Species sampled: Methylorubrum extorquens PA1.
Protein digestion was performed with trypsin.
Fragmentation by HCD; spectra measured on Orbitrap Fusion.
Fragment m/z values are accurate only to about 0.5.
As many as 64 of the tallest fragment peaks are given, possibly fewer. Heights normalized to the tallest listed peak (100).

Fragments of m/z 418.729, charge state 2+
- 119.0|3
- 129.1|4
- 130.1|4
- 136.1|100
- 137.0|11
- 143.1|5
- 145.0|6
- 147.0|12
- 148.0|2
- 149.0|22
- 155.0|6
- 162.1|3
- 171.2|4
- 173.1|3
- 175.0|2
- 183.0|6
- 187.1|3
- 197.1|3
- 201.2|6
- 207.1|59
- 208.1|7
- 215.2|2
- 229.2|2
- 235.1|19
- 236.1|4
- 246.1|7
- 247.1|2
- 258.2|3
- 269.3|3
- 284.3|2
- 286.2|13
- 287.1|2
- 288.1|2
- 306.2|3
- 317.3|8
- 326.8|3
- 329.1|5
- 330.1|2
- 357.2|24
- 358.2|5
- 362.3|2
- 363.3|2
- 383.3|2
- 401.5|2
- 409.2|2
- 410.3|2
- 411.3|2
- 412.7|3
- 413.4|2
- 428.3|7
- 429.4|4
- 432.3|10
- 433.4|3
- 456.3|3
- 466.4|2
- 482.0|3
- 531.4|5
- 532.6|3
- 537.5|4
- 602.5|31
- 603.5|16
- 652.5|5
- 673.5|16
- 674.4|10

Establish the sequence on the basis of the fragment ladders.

Precursor: m/z 418.729; charge: 2+; neutral mass: 835.443 Da.

y ladder, read from the C-terminal end, beginning with water plus a proton (19.018):
y1 147.0: +128.0 = K/Q
y2 246.1: +99.1 = V
y3 317.3: +71.2 = A
y4 432.3: +115.0 = D
y5 531.4: +99.1 = V
y6 602.5: +71.1 = A
y7 673.5: +71.0 = A
Last y ion to whole peptide (MH+): 163.0 = Y

Reading the b ions from the N-terminus, with a proton (1.007) as the start:
b2 235.1: +234.1 = a gap that fits A + Y, or F + S, or H + P, or M(+15.99) + S (order open)
b3 306.2: +71.1 = A

We match the spectrum to YAAVDAVK, calculated mass 835.444 Da. The ladders do not distinguish K from Q.

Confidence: 0.99
Fragment annotation: 147.0 y1, 246.1 y2, 317.3 y3, 432.3 y4, 531.4 y5, 602.5 y6, 673.5 y7, 235.1 b2, 306.2 b3, 129.1 y1-18, 130.1 y1-17, 207.1 a2, 433.4 y4 M+1, 603.5 y6 M+1